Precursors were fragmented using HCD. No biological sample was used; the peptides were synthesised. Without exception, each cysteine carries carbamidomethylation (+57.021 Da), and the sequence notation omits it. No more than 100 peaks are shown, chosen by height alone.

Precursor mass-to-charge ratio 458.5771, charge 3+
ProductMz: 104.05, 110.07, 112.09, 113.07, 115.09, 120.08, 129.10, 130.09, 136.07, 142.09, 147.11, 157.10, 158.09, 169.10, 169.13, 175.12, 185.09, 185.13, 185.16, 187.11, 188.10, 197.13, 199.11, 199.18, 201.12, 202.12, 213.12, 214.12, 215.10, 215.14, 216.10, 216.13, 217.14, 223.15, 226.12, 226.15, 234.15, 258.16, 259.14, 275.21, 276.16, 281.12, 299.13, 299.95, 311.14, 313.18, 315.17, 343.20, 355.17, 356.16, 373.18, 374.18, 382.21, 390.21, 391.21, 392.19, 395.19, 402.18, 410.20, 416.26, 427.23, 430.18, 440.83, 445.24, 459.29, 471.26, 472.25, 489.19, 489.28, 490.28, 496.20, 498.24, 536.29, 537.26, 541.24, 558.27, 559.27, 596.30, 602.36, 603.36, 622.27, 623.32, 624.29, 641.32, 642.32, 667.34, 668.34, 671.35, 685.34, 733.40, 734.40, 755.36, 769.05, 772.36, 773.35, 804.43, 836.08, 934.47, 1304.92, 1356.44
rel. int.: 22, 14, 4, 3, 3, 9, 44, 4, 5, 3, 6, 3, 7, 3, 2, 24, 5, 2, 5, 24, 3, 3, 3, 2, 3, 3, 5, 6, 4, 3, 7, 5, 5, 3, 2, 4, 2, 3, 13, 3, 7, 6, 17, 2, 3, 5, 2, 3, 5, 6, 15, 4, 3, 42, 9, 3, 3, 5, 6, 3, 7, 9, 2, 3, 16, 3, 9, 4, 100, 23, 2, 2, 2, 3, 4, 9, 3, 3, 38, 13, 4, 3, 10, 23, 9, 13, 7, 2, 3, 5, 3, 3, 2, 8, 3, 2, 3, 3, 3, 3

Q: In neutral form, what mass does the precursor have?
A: In daltons, 1372.709, from (m/z − 1.00728) × 3.

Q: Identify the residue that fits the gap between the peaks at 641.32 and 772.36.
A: The gap is 131.04, which matches methionine (M), residue mass 131.04.

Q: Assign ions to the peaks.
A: {"489.28": "y4", "390.21": "y3", "602.36": "y5", "175.12": "y1", "187.11": "a2", "490.28": "y4 M+1", "641.32": "b6", "104.05": "immonium M", "299.13": "internal PSN", "373.18": "y3-17", "603.36": "y5 M+1", "259.14": "y2-17", "624.29": "b6-17", "472.25": "y4-17", "430.18": "internal PSNM", "391.21": "y3 M+1", "772.36": "b7", "276.16": "y2", "158.09": "y1-17", "216.10": "internal NT", "427.23": "internal KPSN", "281.12": "internal PSN-18", "214.12": "internal VN", "733.40": "y6", "185.09": "internal PS", "313.18": "internal KPS", "112.09": "immonium R-17", "215.10": "b2", "374.18": "y3-17 M+1", "226.15": "internal KP", "188.10": "internal NT-28", "343.20": "b3", "623.32": "b6-18", "734.40": "y6 M+1", "934.47": "y8", "157.10": "internal PS-28", "258.16": "y2-18", "471.26": "y4-18", "315.17": "internal VNT"}

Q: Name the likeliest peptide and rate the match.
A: DVKPSNMLVNTR, very high

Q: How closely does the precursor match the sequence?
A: Referenced to the computed m/z of 458.5784, the error is -2.8 ppm.

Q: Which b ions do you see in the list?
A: b2, b3, b6 and b7.

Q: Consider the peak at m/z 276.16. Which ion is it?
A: The signal at m/z 276.16 is annotated y2: the last 2 residues (TR), charge 1+.

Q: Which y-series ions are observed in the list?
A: y1, y2, y3, y4, y5, y6 and y8.